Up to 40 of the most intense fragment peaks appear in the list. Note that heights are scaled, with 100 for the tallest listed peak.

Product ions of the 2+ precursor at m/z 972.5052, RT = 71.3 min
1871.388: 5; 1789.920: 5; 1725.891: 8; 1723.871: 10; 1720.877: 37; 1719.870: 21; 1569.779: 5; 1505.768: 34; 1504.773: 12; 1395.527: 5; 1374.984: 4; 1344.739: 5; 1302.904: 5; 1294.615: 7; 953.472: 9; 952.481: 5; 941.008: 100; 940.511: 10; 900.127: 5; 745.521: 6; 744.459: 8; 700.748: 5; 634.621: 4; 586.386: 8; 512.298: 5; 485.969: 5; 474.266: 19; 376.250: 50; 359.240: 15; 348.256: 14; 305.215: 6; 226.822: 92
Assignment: [+304.2071]-APISAM[+15.9949]TSYIDDALR (very likely, 90%)
Theoretical neutral mass: 1942.9995 Da | Cleavages seen: 6 of 14 | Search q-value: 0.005 | Source protein: fructose-bisphosphate aldolase (fba, Q6MKP8) | Position in protein: 114-128 | Species: Bdellovibrio bacteriovorus | Observed mass: 1942.996 Da | Order taken from the database: P2-I3, S4-A5, M6-T7, S8-D11, A13-R15
Peak identities: 305.215 is cleaved tag, 348.256 is a1, 359.240 is y3, 376.250 is b1, 474.266 is y4, 586.386 is b3, 744.459 is b5, 940.511 is precursor-CH4SO²⁺, 952.481 is y8

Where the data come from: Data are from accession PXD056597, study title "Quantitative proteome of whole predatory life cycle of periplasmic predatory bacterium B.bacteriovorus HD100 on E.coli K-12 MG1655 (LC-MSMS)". Organism(s): Bdellovibrio bacteriovorus HD100. The proteins had been digested by trypsin. Instrument | Orbitrap Fusion Lumos.